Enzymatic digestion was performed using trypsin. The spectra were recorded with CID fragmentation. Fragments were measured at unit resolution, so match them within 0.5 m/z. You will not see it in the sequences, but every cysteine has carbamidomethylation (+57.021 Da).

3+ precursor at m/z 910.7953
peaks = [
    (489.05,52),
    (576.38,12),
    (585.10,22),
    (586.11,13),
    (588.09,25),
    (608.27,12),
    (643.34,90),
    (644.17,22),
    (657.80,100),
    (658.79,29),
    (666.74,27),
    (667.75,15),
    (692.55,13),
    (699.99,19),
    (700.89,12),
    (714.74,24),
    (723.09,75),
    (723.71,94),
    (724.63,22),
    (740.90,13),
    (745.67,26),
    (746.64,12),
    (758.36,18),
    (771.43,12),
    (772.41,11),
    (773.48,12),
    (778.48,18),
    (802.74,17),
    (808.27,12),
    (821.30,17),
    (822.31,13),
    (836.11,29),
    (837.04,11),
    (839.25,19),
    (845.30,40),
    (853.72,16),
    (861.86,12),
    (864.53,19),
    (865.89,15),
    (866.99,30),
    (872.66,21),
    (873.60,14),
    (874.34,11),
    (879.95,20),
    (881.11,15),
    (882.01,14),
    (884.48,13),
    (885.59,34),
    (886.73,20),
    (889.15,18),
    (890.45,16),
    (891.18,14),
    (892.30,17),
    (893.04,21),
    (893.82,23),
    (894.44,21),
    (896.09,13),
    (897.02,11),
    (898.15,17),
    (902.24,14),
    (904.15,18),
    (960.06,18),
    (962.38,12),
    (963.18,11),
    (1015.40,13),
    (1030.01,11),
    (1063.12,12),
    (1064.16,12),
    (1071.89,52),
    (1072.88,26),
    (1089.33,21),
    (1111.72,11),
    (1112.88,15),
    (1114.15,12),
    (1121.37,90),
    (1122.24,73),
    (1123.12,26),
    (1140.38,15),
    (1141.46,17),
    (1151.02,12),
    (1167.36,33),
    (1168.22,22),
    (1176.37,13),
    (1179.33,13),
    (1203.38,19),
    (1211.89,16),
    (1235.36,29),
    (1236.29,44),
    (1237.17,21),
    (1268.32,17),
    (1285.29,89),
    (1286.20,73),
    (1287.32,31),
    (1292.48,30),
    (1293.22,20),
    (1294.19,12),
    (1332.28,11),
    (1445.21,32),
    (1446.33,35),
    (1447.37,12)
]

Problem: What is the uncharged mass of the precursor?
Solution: Take the m/z, subtract 1.00728, multiply what remains by 3, and you get 2729.364 Da.

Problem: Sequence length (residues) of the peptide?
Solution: Peptide length = 24 residues.

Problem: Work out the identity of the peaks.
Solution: 489.05: y4, 588.09: y5 +V, 960.06: y9, 1089.33: y10 +E, 1285.29: y12 +PV, 643.34: y12^2+, 1176.37: y21^2+, 585.10: b10^2+, 1332.28: b11 +Y, 666.74: b11^2+, 723.71: b12^2+ +L, 821.30: b14^2+ +PV, 885.59: b15^2+ +E, 1015.40: b18^2+ +SDG, 1071.89: b19^2+ +L, 1121.37: b20^2+ +V, 1235.36: b22^2+ +DL, 1292.48: b23^2+ +N, 1286.20: y12 13C

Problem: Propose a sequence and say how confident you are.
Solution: HLQQEGFEVTYLPVESDGLVDLNK
Probability: 0.99

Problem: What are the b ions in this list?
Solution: b10, b11, b12, b14, b15, b18, b19, b20, b22 and b23.

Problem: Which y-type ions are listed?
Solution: y4, y5, y9, y10, y12 and y21.

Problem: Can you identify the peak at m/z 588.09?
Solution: That peak, m/z 588.09, is y5: the last 5 residues (VDLNK), charge 1+.